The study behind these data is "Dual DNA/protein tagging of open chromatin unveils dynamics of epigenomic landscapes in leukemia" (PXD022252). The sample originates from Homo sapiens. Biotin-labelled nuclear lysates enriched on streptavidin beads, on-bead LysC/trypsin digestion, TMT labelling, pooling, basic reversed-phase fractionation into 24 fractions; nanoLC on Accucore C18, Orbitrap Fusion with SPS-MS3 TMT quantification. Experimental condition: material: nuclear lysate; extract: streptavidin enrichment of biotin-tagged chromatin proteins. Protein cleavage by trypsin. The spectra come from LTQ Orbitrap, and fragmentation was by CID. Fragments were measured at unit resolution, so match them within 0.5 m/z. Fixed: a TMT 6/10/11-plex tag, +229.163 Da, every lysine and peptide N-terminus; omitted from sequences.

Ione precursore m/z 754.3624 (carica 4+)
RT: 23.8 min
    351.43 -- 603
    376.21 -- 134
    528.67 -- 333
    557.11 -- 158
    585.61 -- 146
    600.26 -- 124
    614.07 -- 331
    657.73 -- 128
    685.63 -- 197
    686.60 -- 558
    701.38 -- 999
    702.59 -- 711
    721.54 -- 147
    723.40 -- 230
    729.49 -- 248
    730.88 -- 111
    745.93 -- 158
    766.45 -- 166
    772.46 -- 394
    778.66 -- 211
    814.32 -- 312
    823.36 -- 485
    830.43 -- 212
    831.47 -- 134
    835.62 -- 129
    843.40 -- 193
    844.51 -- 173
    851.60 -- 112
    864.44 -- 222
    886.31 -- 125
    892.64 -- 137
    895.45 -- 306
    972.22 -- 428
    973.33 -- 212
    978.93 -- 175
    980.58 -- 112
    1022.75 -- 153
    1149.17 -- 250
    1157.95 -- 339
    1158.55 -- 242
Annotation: 701.38 (y4), 351.43 (y4^2), 823.36 (b17^2), 772.46 (b5), 1157.95 (b26^2), 614.07 (y11^2), 830.43 (y5), 778.66 (y16^2), 843.40 (b6), 978.93 (y22^2), 721.54 (y14^2), 892.64 (y20^2), 831.47 (y5+i), 376.21 (y1), 835.62 (y18^2), 600.26 (b3), 980.58 (b22^2), 851.60 (b18^2)
Leading candidate: ELQDGAESN[Deamidated]GGGGGGGAGSGGGPGAEPDLK
Estimated probability: 0.65